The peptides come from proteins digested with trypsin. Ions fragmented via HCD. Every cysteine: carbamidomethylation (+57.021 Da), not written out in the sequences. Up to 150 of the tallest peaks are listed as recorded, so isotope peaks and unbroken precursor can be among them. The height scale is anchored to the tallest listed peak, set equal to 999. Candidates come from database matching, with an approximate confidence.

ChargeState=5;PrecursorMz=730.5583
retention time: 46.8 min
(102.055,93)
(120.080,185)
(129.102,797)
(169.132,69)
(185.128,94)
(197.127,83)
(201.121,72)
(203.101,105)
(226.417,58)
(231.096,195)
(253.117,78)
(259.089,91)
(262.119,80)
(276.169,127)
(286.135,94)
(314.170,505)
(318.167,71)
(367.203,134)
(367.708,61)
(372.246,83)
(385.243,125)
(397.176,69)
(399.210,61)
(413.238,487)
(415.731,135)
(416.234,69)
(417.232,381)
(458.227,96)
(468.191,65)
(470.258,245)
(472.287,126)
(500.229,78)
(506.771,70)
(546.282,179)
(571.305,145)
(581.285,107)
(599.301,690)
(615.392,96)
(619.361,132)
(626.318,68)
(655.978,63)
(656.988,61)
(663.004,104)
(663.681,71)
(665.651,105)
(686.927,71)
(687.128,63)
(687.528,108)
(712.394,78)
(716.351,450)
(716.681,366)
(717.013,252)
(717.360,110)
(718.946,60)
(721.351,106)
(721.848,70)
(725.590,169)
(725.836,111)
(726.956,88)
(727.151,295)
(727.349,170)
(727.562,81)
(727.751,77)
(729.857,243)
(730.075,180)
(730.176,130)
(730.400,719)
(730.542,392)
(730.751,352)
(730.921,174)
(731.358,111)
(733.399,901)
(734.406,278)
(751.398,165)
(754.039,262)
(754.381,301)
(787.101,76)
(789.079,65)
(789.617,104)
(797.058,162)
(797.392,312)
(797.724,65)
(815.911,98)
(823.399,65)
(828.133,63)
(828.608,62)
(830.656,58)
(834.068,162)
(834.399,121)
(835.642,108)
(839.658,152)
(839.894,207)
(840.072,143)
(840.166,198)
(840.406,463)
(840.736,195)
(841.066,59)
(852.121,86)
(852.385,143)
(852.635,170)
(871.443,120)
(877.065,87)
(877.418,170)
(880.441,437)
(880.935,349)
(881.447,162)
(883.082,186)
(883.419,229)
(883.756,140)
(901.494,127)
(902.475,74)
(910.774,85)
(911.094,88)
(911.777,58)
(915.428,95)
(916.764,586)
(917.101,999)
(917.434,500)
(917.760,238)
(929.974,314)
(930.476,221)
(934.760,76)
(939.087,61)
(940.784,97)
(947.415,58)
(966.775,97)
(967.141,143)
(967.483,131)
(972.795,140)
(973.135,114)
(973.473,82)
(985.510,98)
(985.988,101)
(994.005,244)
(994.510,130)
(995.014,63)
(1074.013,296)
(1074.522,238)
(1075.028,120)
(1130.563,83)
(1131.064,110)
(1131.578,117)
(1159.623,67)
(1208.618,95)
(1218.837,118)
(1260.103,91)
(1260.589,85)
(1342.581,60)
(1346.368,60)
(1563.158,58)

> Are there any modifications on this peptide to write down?
No, none.

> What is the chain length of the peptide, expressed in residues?
The peptide is 32 residues long.

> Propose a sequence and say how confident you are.
KFPVFNPATEEELCQVEEGDKEDVDKAVKAAR
Conf.: near certain

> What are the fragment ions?
615.392 → y6
372.246 → y7(2+)
751.398 → y14(2+)
815.911 → y15(2+)
880.441 → y16(2+)
929.974 → y17(2+)
994.005 → y18(2+)
663.004 → y18(3+)
1074.013 → y19(2+)
716.351 → y19(3+)
1130.563 → y20(2+)
754.039 → y20(3+)
797.058 → y21(3+)
840.072 → y22(3+)
883.082 → y23(3+)
916.764 → y24(3+)
972.795 → y26(3+)
276.169 → b2
472.287 → b4
619.361 → b5
733.399 → b6
367.203 → b6(2+)
415.731 → b7(2+)
901.494 → b8
871.443 → y16-H2O(2+)
985.510 → b9-NH3
726.956 → prec-H2O(5+)
727.151 → prec-NH3(5+)
102.055 → Imm-E
120.080 → Imm-F
367.708 → b6(2+) 13C
416.234 → b7(2+) 13C
716.681 → y19(3+) 13C
717.013 → y19(3+) 13C2
727.349 → prec-NH3(5+) 13C
734.406 → b6 13C
797.392 → y21(3+) 13C
797.724 → y21(3+) 13C2
883.419 → y23(3+) 13C
883.756 → y23(3+) 13C2
917.101 → y24(3+) 13C
917.434 → y24(3+) 13C2
930.476 → y17(2+) 13C
973.135 → y26(3+) 13C
973.473 → y26(3+) 13C2
994.510 → y18(2+) 13C
995.014 → y18(2+) 13C2
1074.522 → y19(2+) 13C
1075.028 → y19(2+) 13C2
1131.064 → y20(2+) 13C